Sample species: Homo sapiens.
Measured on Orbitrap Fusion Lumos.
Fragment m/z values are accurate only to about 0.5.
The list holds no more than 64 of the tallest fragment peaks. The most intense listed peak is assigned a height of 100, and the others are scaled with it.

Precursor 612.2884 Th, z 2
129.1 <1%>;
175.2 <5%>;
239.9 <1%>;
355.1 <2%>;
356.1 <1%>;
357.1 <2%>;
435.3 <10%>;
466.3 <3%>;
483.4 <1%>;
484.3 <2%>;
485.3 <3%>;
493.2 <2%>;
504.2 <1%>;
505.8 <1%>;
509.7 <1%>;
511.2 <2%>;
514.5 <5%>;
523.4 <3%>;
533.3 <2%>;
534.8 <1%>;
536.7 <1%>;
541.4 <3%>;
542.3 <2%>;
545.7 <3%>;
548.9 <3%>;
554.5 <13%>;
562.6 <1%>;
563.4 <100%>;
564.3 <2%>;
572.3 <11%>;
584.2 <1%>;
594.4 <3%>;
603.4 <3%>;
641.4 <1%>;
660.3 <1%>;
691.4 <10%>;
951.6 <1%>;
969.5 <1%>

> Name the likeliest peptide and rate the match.
1. VRHKMSET[+79.9663]R: high
2. VRHKMS[+79.9663]ETR: very low
The doubt is over which residue is modified.

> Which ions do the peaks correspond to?
175.2  y1
485.3  y3
563.4  prec-98^2
572.3  y4
603.4  prec-18^2
951.6  b8-98

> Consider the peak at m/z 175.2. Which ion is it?
Peak m/z 175.2 -> y1: the last residue (R), charge 1+.

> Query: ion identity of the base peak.
The annotation at m/z 563.4 is prec-98^2, which stands for the whole peptide after loss of phosphoric acid.

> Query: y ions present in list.
y1, y3 and y4.